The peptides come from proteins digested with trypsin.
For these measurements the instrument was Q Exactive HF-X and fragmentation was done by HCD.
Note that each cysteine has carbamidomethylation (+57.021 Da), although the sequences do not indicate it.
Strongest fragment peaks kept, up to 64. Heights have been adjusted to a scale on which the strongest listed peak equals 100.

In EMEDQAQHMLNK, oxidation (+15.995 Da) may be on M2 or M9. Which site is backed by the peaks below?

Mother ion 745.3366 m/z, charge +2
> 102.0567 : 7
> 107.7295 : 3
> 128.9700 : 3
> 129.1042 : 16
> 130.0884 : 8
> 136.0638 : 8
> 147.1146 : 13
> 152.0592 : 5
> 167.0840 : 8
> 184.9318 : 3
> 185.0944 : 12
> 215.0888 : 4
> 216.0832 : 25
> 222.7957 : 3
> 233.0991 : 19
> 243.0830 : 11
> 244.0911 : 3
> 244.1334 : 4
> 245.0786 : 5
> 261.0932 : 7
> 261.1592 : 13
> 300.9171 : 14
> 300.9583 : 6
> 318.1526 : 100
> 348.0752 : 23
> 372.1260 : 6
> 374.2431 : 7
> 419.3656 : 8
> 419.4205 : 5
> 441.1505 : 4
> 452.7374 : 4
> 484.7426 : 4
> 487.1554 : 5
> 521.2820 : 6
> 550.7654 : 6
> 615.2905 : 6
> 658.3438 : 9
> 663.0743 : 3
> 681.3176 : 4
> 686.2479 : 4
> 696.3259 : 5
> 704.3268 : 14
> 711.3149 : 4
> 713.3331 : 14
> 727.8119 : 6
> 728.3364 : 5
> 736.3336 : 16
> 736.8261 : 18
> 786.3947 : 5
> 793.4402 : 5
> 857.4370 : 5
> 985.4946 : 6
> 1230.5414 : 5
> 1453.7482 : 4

The modified residue is M9: EMEDQAQHM[+15.9949]LNK. Looking at b2 at 261.0932, y5 at 658.3438 and y8 at 985.4946, the match is with M9, not with M2.

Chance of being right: 0.99
Annotation:
a1	102.0567
y1-H2O	129.1042
y1-NH3	130.0884
y1	147.1146
a2	233.0991
b2-H2O	243.0830
y2-NH3	244.1334
b2	261.0932
y2	261.1592
b3-H2O	372.1260
y3	374.2431
y8-NH3++	484.7426
b4-H2O	487.1554
y4	521.2820
y9++	550.7654
y10++	615.2905
y5	658.3438
b6-H2O	686.2479
precursor-CH4SO++	713.3331
precursor-H2O++	736.3336
precursor-NH3++	736.8261
y6	786.3947
y7-CH4SO	793.4402
y7	857.4370
y8	985.4946